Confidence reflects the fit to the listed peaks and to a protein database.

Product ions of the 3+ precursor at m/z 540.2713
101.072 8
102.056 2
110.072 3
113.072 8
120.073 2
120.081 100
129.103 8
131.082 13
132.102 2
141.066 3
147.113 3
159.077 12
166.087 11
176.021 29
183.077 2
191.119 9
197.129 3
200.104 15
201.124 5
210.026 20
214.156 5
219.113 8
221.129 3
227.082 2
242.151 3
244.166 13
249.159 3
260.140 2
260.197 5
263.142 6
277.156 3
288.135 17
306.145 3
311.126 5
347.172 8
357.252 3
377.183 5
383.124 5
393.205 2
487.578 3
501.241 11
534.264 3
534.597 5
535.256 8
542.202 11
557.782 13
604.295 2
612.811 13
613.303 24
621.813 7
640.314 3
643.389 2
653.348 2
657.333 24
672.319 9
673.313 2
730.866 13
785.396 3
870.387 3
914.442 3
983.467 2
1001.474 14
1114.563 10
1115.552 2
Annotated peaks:
m/z 132.10: y1 +L
m/z 260.20: y2 +K
m/z 535.26: y4 +C(+57.02)D
m/z 672.32: y5 +H
m/z 785.40: y6 +L
m/z 393.21: y6^2+
m/z 914.44: y7 +E
m/z 1001.47: y8 +S
m/z 501.24: y8^2+
m/z 1114.56: y9 +L
m/z 557.78: y9^2+
m/z 621.81: y10^2+ +Q
m/z 657.33: y11^2+ +A
m/z 730.87: y12^2+ +F
m/z 487.58: y12^3+
m/z 159.08: b2 +GT
m/z 306.15: b3 +F
m/z 377.18: b4 +A
m/z 983.47: y8-H2O
m/z 612.81: y10-H2O^2+
m/z 613.30: y10-NH3^2+
m/z 141.07: b2-H2O
m/z 288.14: b3-H2O
m/z 131.08: a2
m/z 534.26: precursor-H2O^3+
m/z 534.60: precursor-NH3^3+
m/z 191.12: internal-FA-CO
m/z 200.10: internal-AQ
m/z 201.12: internal-LS
m/z 214.16: internal-QL-CO
m/z 219.11: internal-FA
m/z 242.15: internal-QL
m/z 347.17: internal-FAQ
m/z 101.07: Imm-Q
m/z 102.06: Imm-E
m/z 110.07: Imm-H
m/z 120.08: Imm-F
Interpretation: GTFAQLSELHC(+57.02)DKL
Confidence: 0.99
Also possible: nothing close
Formula: C70H111N19O23S
Calculated mass: 1617.7821 Da
Precursor error: +6.2 ppm
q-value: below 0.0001
Neutral mass: 1617.792 Da

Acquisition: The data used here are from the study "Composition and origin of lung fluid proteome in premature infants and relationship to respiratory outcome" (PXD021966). The biological material was derived from Homo sapiens. Global proteomics of tracheal aspirate and plasma from intubated extremely premature infants with lung injury, to find the composition and origin of lung fluid proteins and candidate biomarkers of later respiratory outcome. This deposit contains tracheal aspirate and plasma runs from different infants. Recorded for this sample: material: tracheal aspirate; clinical group: intubated premature infant with lung injury. Proteins were digested with trypsin. Data were collected with HCD fragmentation on Q Exactive.